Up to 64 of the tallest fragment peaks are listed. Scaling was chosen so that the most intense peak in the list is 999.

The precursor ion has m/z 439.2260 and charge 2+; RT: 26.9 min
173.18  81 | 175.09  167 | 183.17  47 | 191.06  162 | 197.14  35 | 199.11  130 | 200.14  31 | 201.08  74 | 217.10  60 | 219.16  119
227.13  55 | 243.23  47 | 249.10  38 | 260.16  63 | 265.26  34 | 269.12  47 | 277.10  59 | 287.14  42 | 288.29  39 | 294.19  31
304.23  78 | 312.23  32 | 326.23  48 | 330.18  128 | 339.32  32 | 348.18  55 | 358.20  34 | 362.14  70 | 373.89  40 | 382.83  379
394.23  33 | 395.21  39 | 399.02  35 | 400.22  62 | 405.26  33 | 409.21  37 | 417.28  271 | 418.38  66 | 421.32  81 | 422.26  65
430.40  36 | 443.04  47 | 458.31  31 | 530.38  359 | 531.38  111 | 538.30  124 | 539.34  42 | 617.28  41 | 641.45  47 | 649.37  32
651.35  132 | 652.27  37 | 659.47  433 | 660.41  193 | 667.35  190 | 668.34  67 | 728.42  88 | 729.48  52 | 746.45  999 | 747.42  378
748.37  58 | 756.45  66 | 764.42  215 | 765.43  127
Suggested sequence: MSEIIER
Conf.: almost certain
Modifications: none
Formula: C36H64N10O13S
Theoretical neutral mass: 876.4375 Da
Mass error: -0.1 ppm
Share of listed intensity explained: 56%
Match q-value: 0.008
Measured neutral mass: 876.437 Da
Matched peaks: 175.09: y1; 191.06: a2; 201.08: b2-H2O; 219.16: b2; 287.14: y2-NH3; 304.23: y2; 330.18: b3-H2O; 348.18: b3; 400.22: y3-NH3; 417.28: y3; 418.38: y3 isotope; 530.38: y4; 531.38: y4 isotope; 641.45: y5-H2O; 659.47: y5; 660.41: y5 isotope; 728.42: y6-H2O; 746.45: y6; 747.42: y6 isotope

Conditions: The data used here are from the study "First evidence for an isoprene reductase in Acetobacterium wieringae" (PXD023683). Sample conditions: organism: enrichment culture (Acetobacterium wieringae and Comamonas sp.); material: cells; medium: H2/bicarbonate minimal medium; treatment: isoprene; time: 10 days. Cleaved with trypsin. Run on Orbitrap Fusion Lumos, fragmented with HCD. The fragment scans are low resolution (about ±0.5 m/z).